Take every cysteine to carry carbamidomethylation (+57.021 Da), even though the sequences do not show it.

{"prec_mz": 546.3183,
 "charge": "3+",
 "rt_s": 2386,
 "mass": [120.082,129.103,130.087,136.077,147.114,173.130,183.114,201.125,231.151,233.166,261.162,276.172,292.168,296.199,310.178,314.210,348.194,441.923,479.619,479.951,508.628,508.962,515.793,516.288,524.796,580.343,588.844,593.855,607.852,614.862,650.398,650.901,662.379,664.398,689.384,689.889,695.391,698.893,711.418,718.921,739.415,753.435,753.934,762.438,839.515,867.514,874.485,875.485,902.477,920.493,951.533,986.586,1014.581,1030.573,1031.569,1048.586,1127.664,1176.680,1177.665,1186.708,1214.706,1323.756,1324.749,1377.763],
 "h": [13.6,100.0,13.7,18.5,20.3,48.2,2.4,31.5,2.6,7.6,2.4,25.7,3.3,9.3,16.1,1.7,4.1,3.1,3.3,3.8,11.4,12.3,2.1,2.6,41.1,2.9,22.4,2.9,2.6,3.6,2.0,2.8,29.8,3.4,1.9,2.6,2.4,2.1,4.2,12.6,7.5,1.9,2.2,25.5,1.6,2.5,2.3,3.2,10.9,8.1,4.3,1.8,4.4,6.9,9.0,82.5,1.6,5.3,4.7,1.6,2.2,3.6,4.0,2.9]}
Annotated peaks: 147.114 = y_1, 310.178 = y_2, 951.533 = y_8, 1048.586 = y_9, 524.796 = y_9 2+, 1176.680 = y_10, 588.844 = y_10 2+, 1323.756 = y_11, 662.379 = y_11 2+, 441.923 = y_11 3+, 718.921 = y_12 2+, 479.619 = y_12 3+, 762.438 = y_13 2+, 508.628 = y_13 3+, 201.125 = b_2, 314.210 = b_3, 1127.664 = b_10, 614.862 = b_11 2+, 664.398 = b_12 2+, 129.103 = y_1-H2O, 130.087 = y_1-NH3, 292.168 = y_2-H2O, 1030.573 = y_9-H2O, 515.793 = y_9-H2O 2+, 516.288 = y_9-NH3 2+, 753.435 = y_13-H2O 2+, 183.114 = b_2-H2O, 296.199 = b_3-H2O, 839.515 = b_8-NH3, 173.130 = a_2, 233.166 = IF-CO internal, 261.162 = IF internal, 276.172 = FK internal, 348.194 = SIF internal, 120.082 = Imm-F, 136.077 = Imm-Y, 479.951 = y_12 3+ isotope, 508.962 = y_13 3+ isotope, 753.934 = y_13-H2O 2+ isotope, 1324.749 = y_11 isotope
Peptide call: ISIFKPGLRDTVYK
ID confidence: confident, 99%
Mods: none; Share of listed intensity explained: 87%; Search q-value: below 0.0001; Protein match: Single-stranded DNA-binding protein, mitochondrial (LOC113508427, A0A7E5X262); Stretches of unproven order: G7-D10

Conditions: Species: Trichoplusia ni. Protease for the digest: trypsin. Tandem mass spectra were obtained on Orbitrap Exploris 480 by means of HCD fragmentation.